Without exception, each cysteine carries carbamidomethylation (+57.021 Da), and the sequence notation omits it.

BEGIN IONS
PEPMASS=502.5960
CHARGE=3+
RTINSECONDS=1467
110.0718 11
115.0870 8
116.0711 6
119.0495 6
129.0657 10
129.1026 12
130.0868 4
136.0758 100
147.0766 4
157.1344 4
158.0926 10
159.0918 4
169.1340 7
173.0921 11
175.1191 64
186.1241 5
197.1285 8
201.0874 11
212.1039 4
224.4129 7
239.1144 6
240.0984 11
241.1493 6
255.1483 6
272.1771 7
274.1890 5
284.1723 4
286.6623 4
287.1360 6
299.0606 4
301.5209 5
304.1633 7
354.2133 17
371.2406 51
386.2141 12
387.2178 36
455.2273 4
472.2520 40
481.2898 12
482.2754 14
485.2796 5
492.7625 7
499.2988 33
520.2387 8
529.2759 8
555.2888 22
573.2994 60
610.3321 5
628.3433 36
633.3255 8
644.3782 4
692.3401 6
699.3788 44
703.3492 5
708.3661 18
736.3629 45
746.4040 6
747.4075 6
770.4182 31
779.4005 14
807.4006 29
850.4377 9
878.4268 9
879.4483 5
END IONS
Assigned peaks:
175.1191	y1
274.1890	y2
371.2406	y3
186.1241	y3++
499.2988	y4
628.3433	y5
699.3788	y6
770.4182	y7
472.2520	b4
573.2994	b5
736.3629	b6
807.4006	b7
158.0926	y1-NH3
354.2133	y3-NH3
481.2898	y4-H2O
482.2754	y4-NH3
610.3321	y5-H2O
455.2273	b4-NH3
555.2888	b5-H2O
708.3661	a6
779.4005	a7
169.1340	internal PV-CO
173.0921	internal AE-CO
197.1285	internal PV
201.0874	internal AE
136.0758	imm. Y
First choice: RVTDTYAAEQPVR
Probability: 0.99
Theoretical neutral mass: 1504.7634 Da
Bond coverage: 9 of 12
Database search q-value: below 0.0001
Order taken from the database: R1-D4

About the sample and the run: The sample derives from Streptomyces peucetius subsp. caesius. The peptides result from digestion with trypsin. Tandem mass spectra were obtained on Q Exactive HF by means of HCD fragmentation.